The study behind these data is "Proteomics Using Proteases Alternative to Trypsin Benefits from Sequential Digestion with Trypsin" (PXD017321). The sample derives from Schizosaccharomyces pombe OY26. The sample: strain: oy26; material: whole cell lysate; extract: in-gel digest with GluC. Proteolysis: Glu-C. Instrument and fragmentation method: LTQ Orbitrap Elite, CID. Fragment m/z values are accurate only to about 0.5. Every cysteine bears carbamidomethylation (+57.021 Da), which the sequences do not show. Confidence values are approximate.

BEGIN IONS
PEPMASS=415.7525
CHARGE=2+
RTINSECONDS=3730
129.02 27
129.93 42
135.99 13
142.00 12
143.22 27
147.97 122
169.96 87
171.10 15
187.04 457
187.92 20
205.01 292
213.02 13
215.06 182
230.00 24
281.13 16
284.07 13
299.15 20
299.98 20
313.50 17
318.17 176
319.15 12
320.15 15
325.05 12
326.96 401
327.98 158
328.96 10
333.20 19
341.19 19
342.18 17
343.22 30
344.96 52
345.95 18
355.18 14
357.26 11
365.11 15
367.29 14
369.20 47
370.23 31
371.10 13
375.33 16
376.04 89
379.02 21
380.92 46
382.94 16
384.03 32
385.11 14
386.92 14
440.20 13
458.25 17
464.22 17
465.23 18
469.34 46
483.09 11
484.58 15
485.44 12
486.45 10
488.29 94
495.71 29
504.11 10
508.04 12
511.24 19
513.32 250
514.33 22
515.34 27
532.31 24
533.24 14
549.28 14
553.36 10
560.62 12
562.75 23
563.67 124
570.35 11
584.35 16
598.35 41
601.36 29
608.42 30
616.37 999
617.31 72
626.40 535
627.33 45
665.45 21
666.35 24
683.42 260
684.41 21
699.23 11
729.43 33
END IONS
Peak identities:
y1 +E 147.97
y2 +G 205.01
y3 +L 318.17
y5 +AV 488.29
y6 +K 616.37
y7 +L 729.43
b2 +TL 215.06
b3 +K 343.22
b5 +AV 513.32
b6 +L 626.40
b7 +G 683.42
y1-H2O 129.93
y6-H2O 598.35
b6-H2O 608.42
b7-H2O 665.45
b7-NH3 666.35
a2 187.04
b5 iso1 514.33
y6 iso1 617.31
b6 iso1 627.33
b7 iso1 684.41
Interpretation: TLKAVLGE, 0.99
Modified residues: none | Molecular formula: C37H67N9O12 | Mass error: -0.6 ppm | Bonds covered: 6 of 7 | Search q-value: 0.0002 | Organism: Schizosaccharomyces pombe | Neutral mass: 829.490 Da